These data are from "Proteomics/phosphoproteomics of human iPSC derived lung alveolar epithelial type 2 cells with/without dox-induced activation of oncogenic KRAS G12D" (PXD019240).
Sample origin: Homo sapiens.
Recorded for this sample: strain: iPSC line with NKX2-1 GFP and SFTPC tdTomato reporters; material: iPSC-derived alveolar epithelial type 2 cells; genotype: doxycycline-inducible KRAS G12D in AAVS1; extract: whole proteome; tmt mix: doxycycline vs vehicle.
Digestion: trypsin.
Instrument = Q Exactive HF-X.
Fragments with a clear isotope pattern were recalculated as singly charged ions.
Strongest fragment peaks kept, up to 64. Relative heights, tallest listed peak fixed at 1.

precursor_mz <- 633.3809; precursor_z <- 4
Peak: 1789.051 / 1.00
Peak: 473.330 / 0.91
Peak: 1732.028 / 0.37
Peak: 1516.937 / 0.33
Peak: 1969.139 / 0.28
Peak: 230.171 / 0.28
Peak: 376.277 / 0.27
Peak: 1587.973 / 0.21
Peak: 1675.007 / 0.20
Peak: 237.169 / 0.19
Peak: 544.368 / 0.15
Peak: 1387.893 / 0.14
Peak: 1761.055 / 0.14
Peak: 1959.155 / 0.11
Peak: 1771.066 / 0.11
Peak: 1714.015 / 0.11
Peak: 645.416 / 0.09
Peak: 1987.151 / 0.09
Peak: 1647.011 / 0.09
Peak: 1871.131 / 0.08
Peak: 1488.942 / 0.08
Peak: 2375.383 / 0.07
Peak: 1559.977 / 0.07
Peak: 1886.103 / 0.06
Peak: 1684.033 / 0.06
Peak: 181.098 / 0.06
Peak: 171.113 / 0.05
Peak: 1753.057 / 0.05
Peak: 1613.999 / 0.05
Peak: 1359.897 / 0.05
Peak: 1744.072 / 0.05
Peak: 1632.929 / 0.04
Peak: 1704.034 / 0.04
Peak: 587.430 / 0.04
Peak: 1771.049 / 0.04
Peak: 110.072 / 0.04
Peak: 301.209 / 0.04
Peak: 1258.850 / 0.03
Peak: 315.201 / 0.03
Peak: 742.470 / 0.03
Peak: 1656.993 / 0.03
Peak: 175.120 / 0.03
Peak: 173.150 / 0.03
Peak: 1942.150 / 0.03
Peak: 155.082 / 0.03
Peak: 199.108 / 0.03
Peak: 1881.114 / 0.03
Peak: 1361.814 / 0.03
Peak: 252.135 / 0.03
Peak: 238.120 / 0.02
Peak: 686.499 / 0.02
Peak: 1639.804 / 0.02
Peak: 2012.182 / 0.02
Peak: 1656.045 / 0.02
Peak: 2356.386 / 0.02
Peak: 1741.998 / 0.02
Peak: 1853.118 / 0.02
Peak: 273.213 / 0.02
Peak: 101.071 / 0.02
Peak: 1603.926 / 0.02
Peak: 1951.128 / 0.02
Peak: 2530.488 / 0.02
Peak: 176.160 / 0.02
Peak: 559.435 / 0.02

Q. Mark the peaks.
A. 376.277 is y1 +K[+229.1629], 473.330 is y2 +P, 237.169 is y2(2+), 544.368 is y3 +A, 645.416 is y4 +T, 742.470 is y5 +P, 587.430 is b1 +[+229.1629]-K[+229.1629], 686.499 is b2 +V, 1258.850 is b5 +SK[+229.1629]Q, 1387.893 is b6 +E, 1516.937 is b7 +E, 1587.973 is b8 +A, 1675.007 is b9 +S, 1732.028 is b10 +G, 1789.051 is b11 +G, 1886.103 is b12 +P, 1987.151 is b13 +T, 1656.993 is b9-H2O, 1714.015 is b10-H2O, 1771.049 is b11-H2O, 1969.139 is b13-H2O, 559.435 is a1, 1359.897 is a6, 1488.942 is a7, 1559.977 is a8, 1647.011 is a9, 1704.034 is a10, 1761.055 is a11, 1959.155 is a13, 155.082 is internal GP, 171.113 is internal PT-CO, 181.098 is internal PT-H2O, 199.108 is internal PT, 101.071 is imm(Q), 230.171 is tag ion

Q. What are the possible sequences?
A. [+229.1629]-K[+229.1629]VSK[+229.1629]QEEASGGPTAPK[+229.1629] (99%)

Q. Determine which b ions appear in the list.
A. b1, b2, b5, b6, b7, b8, b9, b10, b11, b12 and b13.